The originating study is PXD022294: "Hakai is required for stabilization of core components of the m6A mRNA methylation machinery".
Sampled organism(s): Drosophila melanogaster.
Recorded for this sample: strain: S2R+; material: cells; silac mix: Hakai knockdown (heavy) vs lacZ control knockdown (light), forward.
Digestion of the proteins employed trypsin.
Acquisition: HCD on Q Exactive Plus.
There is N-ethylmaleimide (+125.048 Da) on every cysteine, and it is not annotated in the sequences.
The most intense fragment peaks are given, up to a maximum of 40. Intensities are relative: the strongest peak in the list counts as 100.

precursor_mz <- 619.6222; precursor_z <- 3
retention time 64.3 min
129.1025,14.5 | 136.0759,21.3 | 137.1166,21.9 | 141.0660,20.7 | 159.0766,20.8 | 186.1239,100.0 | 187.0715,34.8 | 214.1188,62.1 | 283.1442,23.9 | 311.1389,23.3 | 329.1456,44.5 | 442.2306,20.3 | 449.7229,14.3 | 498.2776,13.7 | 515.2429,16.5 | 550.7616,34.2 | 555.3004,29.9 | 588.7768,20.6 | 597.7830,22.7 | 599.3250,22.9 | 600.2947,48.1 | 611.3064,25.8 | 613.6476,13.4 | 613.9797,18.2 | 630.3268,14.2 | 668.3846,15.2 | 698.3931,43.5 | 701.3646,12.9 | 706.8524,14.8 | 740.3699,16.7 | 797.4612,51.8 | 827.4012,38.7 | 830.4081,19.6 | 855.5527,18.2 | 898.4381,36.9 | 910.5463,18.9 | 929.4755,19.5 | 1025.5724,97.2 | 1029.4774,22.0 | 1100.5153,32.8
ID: ADEENVVAMASGGHDGAVK, probability 0.90
Formula: C75H121N23O30S
Calculated monoisotopic mass: 1855.8370 Da
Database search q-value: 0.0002
Species: Drosophila melanogaster
Observed mass: 1855.845 Da
Ions assigned: y8 = 740.3699; y9 = 827.4012; y10 = 898.4381; y10²⁺ = 449.7229; y11 = 1029.4774; y11²⁺ = 515.2429; y12 = 1100.5153; y12²⁺ = 550.7616; y13²⁺ = 600.2947; y15²⁺ = 706.8524; b2 = 187.0715; y1-H2O = 129.1025; a2 = 159.0766; int(ENVV) = 442.2306